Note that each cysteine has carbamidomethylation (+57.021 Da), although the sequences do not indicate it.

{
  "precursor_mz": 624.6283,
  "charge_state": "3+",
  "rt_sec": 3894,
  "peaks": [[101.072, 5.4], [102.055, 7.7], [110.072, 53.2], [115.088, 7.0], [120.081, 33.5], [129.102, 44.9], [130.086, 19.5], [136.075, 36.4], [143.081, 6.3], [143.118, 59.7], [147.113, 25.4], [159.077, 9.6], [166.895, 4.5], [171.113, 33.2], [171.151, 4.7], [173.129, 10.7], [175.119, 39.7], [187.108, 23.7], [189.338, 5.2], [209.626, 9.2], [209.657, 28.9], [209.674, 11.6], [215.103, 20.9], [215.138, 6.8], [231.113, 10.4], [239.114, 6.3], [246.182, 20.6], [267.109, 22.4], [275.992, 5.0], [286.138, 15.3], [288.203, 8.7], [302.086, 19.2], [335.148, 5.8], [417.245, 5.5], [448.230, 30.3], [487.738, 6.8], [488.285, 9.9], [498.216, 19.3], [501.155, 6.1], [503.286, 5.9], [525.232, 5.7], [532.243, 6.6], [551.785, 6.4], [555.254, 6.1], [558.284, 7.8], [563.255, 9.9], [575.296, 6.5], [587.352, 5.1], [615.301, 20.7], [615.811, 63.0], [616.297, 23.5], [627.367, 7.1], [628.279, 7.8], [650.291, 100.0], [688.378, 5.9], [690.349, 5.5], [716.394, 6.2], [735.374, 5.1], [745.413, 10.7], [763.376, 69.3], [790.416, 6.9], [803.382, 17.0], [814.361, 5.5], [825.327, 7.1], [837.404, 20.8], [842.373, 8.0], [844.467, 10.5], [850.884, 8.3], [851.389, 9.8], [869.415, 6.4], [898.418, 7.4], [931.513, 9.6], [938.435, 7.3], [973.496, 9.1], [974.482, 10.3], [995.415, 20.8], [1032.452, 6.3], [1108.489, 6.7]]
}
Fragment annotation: y5 (650.291); y6 (763.376); a2 (143.118); imm H (110.072); y1 (175.119); b2 (171.113); y3 (448.230); b9 (995.415); b9^2+ (498.216); b3 (286.138); y4 (563.255); y14^2+ iso1 (851.389); y14^2+ (850.884); y14-NH3^2+ (842.373); imm E (102.055); b10 (1108.489); imm Q (101.072)
Top candidate: AVDSEHQNNLLSDSWR picked at isotope +1 [strong, 90%]
Formula: C78H119N25O29
Calculated monoisotopic mass: 1869.8606 Da
Backbone bonds with an ion: 8 of 15
Measured neutral mass: 1870.863 Da (M+1 peak)
Likely co-fragmented peptide: QFEQEVAELR [z=2] - y2 (288.203); y3 (417.245); y4 (488.285); y5 (587.352); y6 (716.394); y8 (973.496)

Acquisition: This sample is of Arabidopsis thaliana origin. Experimental condition: strain: Columbia-0; genotype: wild type. The proteins had been digested by trypsin. Instrument: Q Exactive HF, HCD.